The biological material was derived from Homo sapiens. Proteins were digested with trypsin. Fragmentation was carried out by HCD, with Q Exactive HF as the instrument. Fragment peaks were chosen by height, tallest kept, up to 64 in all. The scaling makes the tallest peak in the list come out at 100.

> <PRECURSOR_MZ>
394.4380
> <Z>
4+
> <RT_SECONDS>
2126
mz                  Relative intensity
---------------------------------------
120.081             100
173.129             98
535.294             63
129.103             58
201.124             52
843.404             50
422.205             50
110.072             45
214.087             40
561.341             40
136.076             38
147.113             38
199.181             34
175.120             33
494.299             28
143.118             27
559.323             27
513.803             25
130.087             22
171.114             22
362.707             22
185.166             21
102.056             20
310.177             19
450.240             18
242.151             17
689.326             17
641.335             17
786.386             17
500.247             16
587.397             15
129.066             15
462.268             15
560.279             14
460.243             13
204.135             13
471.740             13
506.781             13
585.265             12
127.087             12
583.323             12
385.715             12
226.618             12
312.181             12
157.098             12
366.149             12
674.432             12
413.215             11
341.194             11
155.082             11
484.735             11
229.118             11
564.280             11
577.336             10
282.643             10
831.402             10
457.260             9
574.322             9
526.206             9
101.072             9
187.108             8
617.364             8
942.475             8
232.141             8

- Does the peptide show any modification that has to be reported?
  No, there is none to report.

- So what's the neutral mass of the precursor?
  The neutral mass is 1573.723 Da, from (m/z − 1.00728) × 4.

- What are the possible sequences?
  {"SLENYHFVDEHGK": "99%"}

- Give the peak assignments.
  {"102.06": "Imm-E", "110.07": "Imm-H", "120.08": "Imm-F", "129.10": "y1-H2O", "130.09": "y1-NH3", "136.08": "Imm-Y", "147.11": "y1", "173.13": "a2", "187.11": "y2-NH3", "201.12": "b2", "204.14": "y2", "226.62": "y4-H2O++", "341.19": "y3", "484.74": "y8++", "585.27": "y5", "831.40": "y7"}
Probably co-isolated: AGLVGPEFHEK (3+, m/z 395.21): b2 129.07, b3 242.15, y3 413.22, y5 689.33, y6 786.39, y7 843.40, y8 942.48